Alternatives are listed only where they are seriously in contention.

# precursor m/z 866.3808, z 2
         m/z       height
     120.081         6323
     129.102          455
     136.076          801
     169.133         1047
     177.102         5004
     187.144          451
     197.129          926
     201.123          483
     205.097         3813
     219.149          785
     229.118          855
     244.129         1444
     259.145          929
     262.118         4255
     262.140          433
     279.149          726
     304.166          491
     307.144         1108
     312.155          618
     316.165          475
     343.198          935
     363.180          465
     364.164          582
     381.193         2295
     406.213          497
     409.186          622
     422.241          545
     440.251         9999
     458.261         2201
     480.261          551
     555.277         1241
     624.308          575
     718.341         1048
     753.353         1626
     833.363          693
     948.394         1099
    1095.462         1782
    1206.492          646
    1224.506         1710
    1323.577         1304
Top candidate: unidentified

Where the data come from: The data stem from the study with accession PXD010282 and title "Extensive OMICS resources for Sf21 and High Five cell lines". Species in the dataset: Spodoptera frugiperda and Trichoplusia ni. Sample details: strain: Sf21; material: cells; extract: tryptic peptides, high pH reversed-phase prefractionated; method: MaxQuant Andromeda peak list, HCD FTMS. Proteolysis: trypsin. Note that fragments of known charge are reported as if singly charged.